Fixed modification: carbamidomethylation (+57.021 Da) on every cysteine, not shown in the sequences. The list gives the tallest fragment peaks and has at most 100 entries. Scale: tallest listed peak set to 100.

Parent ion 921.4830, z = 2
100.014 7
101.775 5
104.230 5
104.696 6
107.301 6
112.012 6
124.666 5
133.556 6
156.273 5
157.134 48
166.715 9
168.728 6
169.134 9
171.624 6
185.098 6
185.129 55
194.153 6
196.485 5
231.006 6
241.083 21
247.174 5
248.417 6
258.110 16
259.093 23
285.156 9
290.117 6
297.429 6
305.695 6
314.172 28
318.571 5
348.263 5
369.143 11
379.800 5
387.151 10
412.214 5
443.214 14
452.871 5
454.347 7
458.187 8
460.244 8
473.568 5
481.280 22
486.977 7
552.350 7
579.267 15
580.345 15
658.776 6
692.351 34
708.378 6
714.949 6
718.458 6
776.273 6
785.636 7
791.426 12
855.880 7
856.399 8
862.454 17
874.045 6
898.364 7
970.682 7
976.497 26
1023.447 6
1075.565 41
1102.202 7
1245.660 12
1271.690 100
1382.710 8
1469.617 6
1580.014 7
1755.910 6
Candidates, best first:
1. ALQ[Deamidated]EQPVVNAVIDDTTK [0.99]
PTMs: deamidation on Q3
Monoisotopic mass: 1840.9418 Da
Mass error: +5.2 ppm
Explained intensity: 62%
Species: Homo sapiens
Assigned peaks: a_2 at 157.13 | b_2 at 185.13 | int(Q[Deamidated]E-H2O) at 241.08 | int(EQ) at 258.11 | int(Q[Deamidated]E) at 259.09 | int(VNA) at 285.16 | b_3 at 314.17 | int(Q[Deamidated]EQ-H2O) at 369.14 | int(Q[Deamidated]EQ) at 387.15 | b_4 at 443.21 | int(PVVNA) at 481.28 | y_5 at 579.27 | int(PVVNAV) at 580.35 | y_6 at 692.35 | y_7 at 791.43 | y_8 at 862.45 | y_9 at 976.50 | y_10 at 1075.57 | y_12 at 1271.69 | y_13-NH3 at 1382.71

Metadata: Organism(s): Homo sapiens. MS/MS fragmentation: HCD.